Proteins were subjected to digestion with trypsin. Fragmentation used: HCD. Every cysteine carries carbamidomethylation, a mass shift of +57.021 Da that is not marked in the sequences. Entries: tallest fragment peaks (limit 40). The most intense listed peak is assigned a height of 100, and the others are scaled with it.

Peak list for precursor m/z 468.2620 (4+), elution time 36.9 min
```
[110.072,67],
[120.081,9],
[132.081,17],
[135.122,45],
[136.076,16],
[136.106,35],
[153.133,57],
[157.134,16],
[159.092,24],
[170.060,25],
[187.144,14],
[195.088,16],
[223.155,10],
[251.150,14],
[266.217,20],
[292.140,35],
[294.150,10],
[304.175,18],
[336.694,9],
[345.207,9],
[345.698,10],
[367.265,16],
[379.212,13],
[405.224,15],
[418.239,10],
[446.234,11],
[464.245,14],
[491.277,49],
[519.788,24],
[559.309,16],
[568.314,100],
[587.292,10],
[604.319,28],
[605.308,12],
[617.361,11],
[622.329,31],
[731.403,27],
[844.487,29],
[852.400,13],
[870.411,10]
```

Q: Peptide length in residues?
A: Residue count: 16.

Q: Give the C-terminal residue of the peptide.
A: Lysine, i.e. K.

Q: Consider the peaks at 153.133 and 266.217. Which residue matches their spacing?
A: Gap: 113.084 | Match: leucine or isoleucine (L/I) | Residue mass: 113.084

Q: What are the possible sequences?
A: WK(+6)EATIPGHLNSYTIK(+6) (prob. 0.99)

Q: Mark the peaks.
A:
| m/z | ion |
|---|---|
| 568.314 | y(10)^2 |
| 110.072 | Imm-H |
| 153.133 | y(1) |
| 491.277 | y(8)^2 |
| 135.122 | y(1)-H2O |
| 292.140 | int. PGH |
| 136.106 | y(1)-NH3 |
| 622.329 | b(5) |
| 844.487 | y(7) |
| 604.319 | b(5)-H2O |
| 731.403 | y(6) |
| 159.092 | Imm-W |
| 519.788 | y(9)^2 |
| 266.217 | y(2) |
| 304.175 | b(2)-NH3 |
| 559.309 | y(10)-H2O^2 |
| 136.076 | Imm-Y |
| 195.088 | int. GH |
| 367.265 | y(3) |
| 405.224 | int. IPGH |
| 251.150 | int. HL |
| 379.212 | y(10)^3 |
| 605.308 | b(5)-NH3 |
| 617.361 | y(5) |
| 223.155 | int. HL-CO |

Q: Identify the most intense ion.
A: That peak, m/z 568.314, is y(10)^2: the last 10 residues (PGHLNSYTIK), charge 2+.

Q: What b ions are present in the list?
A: b5.